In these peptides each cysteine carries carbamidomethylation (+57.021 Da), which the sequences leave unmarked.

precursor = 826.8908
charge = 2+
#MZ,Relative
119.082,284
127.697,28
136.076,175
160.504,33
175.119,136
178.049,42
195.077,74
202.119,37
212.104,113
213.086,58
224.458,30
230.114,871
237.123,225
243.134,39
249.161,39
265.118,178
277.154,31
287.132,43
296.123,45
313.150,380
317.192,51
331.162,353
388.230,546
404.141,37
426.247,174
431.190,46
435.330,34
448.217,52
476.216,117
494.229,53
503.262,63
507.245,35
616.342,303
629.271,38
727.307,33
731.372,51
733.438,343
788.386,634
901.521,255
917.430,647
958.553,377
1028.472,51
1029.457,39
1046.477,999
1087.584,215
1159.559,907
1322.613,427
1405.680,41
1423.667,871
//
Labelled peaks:
- y1, 175.119
- y3, 317.192
- y4, 388.230
- y5, 503.262
- y6, 616.342
- y7, 731.372
- y8, 788.386
- y9, 917.430
- y10, 1046.477
- y11, 1159.559
- y12, 1322.613
- y13, 1423.667
- b2, 230.114
- b3, 331.162
- b4, 494.229
- y10-18, 1028.472
- y10-17, 1029.457
- y13-18, 1405.680
- b2-18, 212.104
- b2-17, 213.086
- b3-18, 313.150
- b4-18, 476.216
- a2, 202.119
- int(TY-28), 237.123
- int(LE), 243.134
- int(YL-28), 249.161
- int(TY), 265.118
- int(YL), 277.154
- int(TYLE), 507.245
- Imm-Y, 136.076
Sequence: TQTYLEEGDLDAAAR [secure, 99%]
Modified residues: none
Calculated mass: 1651.7689 Da
Precursor error: -1.1 ppm
Cleavages seen: 12 of 14
From protein: MICOS complex subunit MIC60 (BJF96_g803, A0A2J8CRG1)
Organism: Verticillium dahliae
Measured neutral mass: 1651.767 Da
Order not shown by the fragments: T1-Q2

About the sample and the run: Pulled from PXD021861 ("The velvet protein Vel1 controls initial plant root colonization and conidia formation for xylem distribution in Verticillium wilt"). Origin (species): Verticillium dahliae JR2. Sample conditions: strain: JR2; material: mycelium; medium: potato dextrose medium; time: 72 h growth; extract: GFP-Trap affinity pull-down. Cleaved with trypsin. Measured on Q Exactive HF. Multiply charged fragments may be listed at their singly charged m/z, since the data were charge-deconvoluted.